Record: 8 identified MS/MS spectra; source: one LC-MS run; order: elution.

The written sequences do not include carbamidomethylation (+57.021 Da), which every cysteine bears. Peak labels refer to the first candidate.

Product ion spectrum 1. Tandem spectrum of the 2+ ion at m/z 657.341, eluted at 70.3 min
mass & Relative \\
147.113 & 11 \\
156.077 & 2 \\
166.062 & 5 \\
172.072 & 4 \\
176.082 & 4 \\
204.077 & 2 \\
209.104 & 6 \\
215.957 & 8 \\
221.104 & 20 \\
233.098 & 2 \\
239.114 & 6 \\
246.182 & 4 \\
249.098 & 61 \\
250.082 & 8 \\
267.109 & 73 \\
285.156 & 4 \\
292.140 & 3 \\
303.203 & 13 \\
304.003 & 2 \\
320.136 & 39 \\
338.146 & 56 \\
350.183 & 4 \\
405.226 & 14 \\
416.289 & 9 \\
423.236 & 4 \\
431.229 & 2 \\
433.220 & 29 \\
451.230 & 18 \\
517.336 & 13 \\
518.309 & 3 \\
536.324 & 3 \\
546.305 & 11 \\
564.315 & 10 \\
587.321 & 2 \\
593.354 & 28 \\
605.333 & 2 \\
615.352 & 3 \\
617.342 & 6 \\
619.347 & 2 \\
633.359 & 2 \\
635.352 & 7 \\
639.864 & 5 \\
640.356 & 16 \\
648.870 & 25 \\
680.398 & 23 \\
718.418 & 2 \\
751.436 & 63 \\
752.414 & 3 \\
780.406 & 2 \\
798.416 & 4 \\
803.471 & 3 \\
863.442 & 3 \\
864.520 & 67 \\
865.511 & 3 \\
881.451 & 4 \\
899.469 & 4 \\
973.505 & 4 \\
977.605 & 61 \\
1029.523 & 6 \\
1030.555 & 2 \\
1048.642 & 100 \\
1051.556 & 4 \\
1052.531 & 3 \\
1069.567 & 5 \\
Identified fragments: y1 at 147.113; y6 at 680.398; y9 at 1029.523; b2 at 172.072; b3 at 285.156
Ranked matches: {"NGIGEYSLYIGK": "probable"}
Molecular formula: C60H92N14O19
Species: Bos taurus
Residues the ladder does not order: N1-G2, G4-Y6, S7-G11
Likely also present: EHALLAYTLGVK/2 at m/z 657.87, with y2 at 246.182; b2 at 267.109; y3 at 303.203; b3 at 338.146; y4 at 416.289; b4 at 451.230; y5 at 517.336; b5 at 564.315; b6 at 635.352; y7 at 751.436; b7 at 798.416; y8 at 864.520; b8 at 899.469; y9 at 977.605; y10 at 1048.642; b10 at 1069.567

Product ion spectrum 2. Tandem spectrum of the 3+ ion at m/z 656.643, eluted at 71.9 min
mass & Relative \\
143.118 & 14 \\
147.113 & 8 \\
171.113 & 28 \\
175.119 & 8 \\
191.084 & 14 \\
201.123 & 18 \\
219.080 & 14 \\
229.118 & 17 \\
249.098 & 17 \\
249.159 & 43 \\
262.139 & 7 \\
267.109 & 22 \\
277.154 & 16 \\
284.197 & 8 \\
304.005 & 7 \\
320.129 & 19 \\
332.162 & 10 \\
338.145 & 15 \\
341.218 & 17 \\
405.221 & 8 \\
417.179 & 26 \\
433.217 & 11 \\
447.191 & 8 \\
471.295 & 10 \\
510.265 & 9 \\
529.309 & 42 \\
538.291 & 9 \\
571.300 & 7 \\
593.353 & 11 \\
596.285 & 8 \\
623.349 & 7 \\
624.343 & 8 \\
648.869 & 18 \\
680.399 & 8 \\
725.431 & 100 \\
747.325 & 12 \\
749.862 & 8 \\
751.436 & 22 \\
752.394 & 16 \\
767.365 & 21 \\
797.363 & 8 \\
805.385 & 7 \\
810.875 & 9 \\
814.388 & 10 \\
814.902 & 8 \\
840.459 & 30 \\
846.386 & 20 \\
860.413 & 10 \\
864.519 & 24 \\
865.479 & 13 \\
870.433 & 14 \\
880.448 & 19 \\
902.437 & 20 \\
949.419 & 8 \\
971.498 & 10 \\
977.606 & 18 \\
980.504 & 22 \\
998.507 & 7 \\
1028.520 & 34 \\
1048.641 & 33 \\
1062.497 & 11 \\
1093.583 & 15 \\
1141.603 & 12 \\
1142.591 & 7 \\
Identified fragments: y1 at 175.119; y7 at 949.419; y8 at 1062.497; y13 2+ at 810.875; y14 2+ at 846.386; b2 at 277.154; y8-CH4SO at 998.507; y14-CH4SO 2+ at 814.388; a2 at 249.159
Ranked matches: {"LYASDQEVLDM[Oxidation]HDFLR": "probable"}
Molecular formula: C86H130N22O29S
Residues the ladder does not order: L1-Y2, S4-V8, D10-L15
Likely also present: M[Oxidation]ALDIEIATYR/2 at m/z 656.33, with b2 at 219.080; b3 at 332.162; b4 at 447.191; y4 at 510.265; y5 at 623.349; y6 at 752.394; y7 at 865.479; y8 at 980.504; y9 at 1093.583

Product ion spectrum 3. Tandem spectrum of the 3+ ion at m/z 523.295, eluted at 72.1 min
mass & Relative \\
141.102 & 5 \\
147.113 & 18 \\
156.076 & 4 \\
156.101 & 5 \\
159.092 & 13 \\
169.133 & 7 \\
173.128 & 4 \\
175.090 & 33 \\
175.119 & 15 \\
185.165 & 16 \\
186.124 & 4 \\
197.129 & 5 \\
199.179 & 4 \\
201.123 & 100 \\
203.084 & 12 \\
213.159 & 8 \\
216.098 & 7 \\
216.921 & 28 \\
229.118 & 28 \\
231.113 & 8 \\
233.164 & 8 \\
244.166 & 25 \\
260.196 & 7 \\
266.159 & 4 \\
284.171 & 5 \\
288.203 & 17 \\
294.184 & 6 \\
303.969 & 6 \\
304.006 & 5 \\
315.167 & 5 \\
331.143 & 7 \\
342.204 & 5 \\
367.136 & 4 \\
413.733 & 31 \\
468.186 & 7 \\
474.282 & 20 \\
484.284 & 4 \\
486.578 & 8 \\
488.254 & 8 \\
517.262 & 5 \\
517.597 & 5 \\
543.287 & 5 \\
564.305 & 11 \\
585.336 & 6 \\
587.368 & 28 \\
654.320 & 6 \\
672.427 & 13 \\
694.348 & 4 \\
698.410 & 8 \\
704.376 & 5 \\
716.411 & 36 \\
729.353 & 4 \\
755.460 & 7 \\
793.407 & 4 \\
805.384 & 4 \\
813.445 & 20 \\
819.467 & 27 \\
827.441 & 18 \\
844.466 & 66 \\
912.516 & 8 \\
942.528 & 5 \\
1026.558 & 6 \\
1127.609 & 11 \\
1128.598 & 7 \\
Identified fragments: y1 at 147.113; y2 at 284.171; y4 at 484.284; y5 at 585.336; y6 at 698.410; y7 at 813.445; y8 at 912.516; y9 at 1026.558; y10 at 1127.609; y10 2+ at 564.305; b2 at 229.118; b3 at 342.204; y2-H2O at 266.159; a2 at 201.123; internal VTN at 315.167
Ranked matches: {"DIIVTNVDLTSIHK": "secure"}
Molecular formula: C69H118N18O23
Species: Bos taurus
Residues the ladder does not order: D1-I2, S11-I12
Likely also present: AMQELWLR/2 at m/z 523.78, with y1 at 175.119; b2 at 203.084; y2 at 288.203; b3 at 331.143; y3 at 474.282; y4 at 587.368; y5 at 716.411; y6 at 844.466

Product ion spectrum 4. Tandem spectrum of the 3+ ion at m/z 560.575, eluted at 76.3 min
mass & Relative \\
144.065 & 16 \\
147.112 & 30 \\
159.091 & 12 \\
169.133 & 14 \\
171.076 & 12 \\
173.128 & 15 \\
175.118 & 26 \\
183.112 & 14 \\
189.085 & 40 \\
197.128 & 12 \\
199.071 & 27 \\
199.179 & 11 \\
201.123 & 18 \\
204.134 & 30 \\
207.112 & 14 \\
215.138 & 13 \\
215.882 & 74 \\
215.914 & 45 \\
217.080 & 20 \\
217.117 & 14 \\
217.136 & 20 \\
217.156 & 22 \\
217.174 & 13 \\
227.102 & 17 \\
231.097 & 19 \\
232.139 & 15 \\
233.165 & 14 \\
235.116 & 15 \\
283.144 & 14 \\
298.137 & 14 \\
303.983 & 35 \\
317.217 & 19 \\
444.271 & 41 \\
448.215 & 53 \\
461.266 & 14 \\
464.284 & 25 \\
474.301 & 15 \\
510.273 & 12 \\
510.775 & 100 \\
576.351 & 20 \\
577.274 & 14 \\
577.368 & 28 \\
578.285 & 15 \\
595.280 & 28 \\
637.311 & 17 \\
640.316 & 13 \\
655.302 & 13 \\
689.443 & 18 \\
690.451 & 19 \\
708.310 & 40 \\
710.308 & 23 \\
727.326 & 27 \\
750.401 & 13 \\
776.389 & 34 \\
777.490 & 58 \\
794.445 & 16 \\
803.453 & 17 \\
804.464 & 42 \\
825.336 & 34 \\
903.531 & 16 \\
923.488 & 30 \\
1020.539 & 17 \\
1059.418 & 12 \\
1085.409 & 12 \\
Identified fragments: y1 at 175.118; y2 at 232.139; y4 at 448.215; y5 at 595.280; y6 at 710.308; y7 at 825.336; b2 at 235.116; b5 at 577.274; b6 at 708.310
Ranked matches: {"HPNLDMFDDFSEGR": "secure"}
Molecular formula: C72H102N20O25S
Species: Bos taurus
Residues the ladder does not order: H1-P2, N3-D5, S11-E12
Likely also present: DTQSIIFLGK/2 at m/z 561.31, with y1 at 147.112; y2 at 204.134; b2 at 217.080; y3 at 317.217; y4 at 464.284; y5 at 577.368; y6 at 690.451

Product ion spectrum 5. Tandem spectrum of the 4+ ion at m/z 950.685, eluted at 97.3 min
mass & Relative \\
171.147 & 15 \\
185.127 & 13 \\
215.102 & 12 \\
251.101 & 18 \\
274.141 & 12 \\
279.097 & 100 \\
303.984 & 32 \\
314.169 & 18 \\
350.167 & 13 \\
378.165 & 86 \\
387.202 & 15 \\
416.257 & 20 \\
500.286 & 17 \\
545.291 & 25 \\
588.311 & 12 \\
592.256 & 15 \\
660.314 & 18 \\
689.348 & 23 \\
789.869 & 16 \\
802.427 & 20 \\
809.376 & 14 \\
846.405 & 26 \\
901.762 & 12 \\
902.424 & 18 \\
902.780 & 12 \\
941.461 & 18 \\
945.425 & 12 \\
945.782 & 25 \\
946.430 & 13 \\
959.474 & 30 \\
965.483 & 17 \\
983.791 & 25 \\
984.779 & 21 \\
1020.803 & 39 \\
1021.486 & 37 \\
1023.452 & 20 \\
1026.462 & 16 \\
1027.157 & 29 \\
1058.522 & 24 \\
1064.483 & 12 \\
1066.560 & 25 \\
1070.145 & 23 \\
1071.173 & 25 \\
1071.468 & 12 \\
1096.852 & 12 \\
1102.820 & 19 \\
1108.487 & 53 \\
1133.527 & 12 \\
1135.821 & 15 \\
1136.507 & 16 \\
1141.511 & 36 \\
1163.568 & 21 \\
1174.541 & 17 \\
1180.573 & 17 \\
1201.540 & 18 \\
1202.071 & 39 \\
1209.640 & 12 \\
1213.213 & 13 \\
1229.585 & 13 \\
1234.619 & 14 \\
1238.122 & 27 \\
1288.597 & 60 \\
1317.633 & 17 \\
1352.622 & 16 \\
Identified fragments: y3 at 416.257; y5 at 588.311; y6 at 689.348; y7 at 802.427; y8 at 965.483; y9 at 1066.560; y10 at 1180.573; y11 at 1317.633; y14 2+ at 789.869; y15 2+ at 846.405; y21 2+ at 1238.122; y23 3+ at 901.762; y24 3+ at 945.425; y25 3+ at 983.791; y26 3+ at 1026.462; y27 3+ at 1070.145; y28 3+ at 1108.487; y29 3+ at 1141.511; y30 3+ at 1174.541; b2 at 279.097; b3 at 378.165; b5 at 592.256; b27 3+ at 1071.468; y10-NH3 at 1163.568; y21-NH3 2+ at 1229.585; a2 at 251.101; a3 at 350.167; precursor-NH3 4+ at 946.430; internal DV at 215.102; internal DVV at 314.169; internal WIS at 387.202
Ranked matches: {"YDVVDMQDMNNPLSHYWISSSHNTYLTGDQLR": "secure"}
Molecular formula: C165H243N45O55S2
Species: Bos taurus
Residues the ladder does not order: Y1-D2, P12-W17, G28-D29, Q30-R32

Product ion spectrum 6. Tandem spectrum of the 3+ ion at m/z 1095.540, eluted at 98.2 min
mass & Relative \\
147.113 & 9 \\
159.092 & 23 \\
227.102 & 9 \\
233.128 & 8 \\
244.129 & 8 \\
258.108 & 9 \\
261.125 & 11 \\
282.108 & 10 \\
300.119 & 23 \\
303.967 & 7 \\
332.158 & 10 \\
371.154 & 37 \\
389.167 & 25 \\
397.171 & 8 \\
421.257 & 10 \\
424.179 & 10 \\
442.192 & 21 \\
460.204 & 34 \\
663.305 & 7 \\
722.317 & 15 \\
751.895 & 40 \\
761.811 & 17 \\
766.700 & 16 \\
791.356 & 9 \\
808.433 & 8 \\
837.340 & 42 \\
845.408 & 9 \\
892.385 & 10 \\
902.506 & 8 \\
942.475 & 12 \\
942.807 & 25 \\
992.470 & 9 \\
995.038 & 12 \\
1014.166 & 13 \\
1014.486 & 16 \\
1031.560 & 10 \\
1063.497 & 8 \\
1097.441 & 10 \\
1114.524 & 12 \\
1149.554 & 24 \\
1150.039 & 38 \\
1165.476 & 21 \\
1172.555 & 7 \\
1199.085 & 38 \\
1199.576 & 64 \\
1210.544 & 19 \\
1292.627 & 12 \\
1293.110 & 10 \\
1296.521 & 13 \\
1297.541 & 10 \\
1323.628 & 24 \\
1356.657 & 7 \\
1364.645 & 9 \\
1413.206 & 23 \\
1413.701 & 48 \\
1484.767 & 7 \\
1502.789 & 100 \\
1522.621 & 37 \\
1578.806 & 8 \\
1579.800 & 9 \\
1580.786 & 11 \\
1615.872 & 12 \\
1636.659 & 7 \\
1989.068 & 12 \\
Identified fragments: y1 at 147.113; y8 at 902.506; y9 at 1031.560; y14 at 1502.789; y14 2+ at 751.895; y15 at 1615.872; y15 2+ at 808.433; y18 at 1989.068; y18 2+ at 995.038; y25 2+ at 1413.206; b4 at 389.167; b5 at 460.204; b8 at 791.356; y14-H2O at 1484.767; b3-H2O at 300.119; b4-H2O at 371.154; b5-H2O at 442.192; internal TAA at 244.129; internal APY at 332.158; internal PYAFQD at 722.317; y25 2+ isotope at 1413.701
Ranked matches: {"DTTAAPYAFQDDPYLIPTSSVESHSFLLAK": "probable"}
Molecular formula: C150H222N34O49
Species: Bos taurus
Residues the ladder does not order: D1-A4, P6-A8, F9-D12, P13-L15, P17-V21, S23-A29

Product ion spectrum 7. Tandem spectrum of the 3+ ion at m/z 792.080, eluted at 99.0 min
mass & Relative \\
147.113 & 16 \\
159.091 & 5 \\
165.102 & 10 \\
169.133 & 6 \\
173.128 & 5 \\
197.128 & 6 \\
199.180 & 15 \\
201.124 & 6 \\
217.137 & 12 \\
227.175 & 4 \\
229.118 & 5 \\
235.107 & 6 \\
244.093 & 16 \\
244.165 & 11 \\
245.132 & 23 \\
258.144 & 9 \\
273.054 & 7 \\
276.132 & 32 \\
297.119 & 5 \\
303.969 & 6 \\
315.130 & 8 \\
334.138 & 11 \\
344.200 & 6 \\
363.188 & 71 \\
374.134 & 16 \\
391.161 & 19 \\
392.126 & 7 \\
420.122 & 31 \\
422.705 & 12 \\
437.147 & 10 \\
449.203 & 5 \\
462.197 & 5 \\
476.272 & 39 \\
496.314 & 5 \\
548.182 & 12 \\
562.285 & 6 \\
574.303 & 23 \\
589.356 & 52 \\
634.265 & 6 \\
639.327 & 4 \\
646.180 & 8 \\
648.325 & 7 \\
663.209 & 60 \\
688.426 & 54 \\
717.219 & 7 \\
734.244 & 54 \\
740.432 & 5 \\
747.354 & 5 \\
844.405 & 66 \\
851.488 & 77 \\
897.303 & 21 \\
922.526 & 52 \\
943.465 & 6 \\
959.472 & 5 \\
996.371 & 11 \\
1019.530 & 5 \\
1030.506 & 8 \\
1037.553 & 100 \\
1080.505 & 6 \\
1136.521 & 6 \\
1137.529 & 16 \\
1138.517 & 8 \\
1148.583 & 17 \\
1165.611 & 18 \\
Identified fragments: y1 at 147.113; y5 at 634.265; y6 at 747.354; y7 at 844.405; y7 2+ at 422.705; y8 at 943.465; y9 at 1030.506; b2 at 245.132; b3 at 344.200; b7 at 740.432; y2-H2O at 258.144; a2 at 217.137
Ranked matches: {"LMVPVTVVFTQESVPLDDQEK": "probable"}
Molecular formula: C106H172N24O35S
Species: Bos taurus
Residues the ladder does not order: L1-M2, P4-V7, V8-E12, D17-E20

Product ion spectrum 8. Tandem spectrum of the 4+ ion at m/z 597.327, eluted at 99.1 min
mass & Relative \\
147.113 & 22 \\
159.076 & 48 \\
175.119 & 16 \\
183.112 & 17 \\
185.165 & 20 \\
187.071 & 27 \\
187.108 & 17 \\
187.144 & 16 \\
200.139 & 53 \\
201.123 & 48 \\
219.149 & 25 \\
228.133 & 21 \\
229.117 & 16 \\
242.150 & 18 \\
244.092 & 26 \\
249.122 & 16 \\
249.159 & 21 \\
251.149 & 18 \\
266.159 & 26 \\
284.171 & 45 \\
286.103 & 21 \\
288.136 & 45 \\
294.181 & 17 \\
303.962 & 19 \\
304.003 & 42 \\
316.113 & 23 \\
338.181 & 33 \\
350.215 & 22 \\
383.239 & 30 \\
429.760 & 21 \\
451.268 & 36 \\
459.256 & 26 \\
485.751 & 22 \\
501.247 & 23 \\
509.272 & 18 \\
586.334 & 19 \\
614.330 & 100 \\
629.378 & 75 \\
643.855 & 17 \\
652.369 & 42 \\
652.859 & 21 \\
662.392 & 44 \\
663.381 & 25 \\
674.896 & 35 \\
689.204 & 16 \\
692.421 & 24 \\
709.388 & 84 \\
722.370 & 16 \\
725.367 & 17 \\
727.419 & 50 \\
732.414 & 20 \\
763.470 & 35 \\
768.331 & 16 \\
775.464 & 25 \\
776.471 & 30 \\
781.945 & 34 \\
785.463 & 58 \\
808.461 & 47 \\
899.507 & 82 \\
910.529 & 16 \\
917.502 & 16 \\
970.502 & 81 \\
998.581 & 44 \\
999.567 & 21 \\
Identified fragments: y1 at 147.113; y2 at 284.171; y3 at 383.239; y5 at 629.378; y7 at 785.463; y8 at 899.507; y9 at 998.581; y12 2+ at 652.369; b2 at 201.123; b3 at 338.181; b4 at 451.268; b5 at 614.330; b6 at 727.419; b8 at 970.502; b8 2+ at 485.751; y2-H2O at 266.159; y12-NH3 2+ at 643.855; b2-H2O at 183.112; a5 at 586.334; internal SHLY at 501.247
Ranked matches: {"ISHLYLQDLGTFVNGVFVVHK": "secure"}
Molecular formula: C113H172N28O29
Species: Bos taurus
Residues the ladder does not order: I1-S2, Q7-D8, G10-F12, G15-V16, F17-V18

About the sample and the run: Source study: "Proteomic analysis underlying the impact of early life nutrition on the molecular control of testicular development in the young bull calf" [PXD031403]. This sample is of Bos taurus origin. Holstein bull calves were fed a high or moderate plane of nutrition for the first 12 weeks of life. Testes parenchyma proteomes were compared to see how early life nutrition affects testicular development. Sample conditions: material: testes parenchyma. The peptides result from digestion with trypsin. The peptide ions were fragmented by HCD; the mass spectrometer was Q Exactive.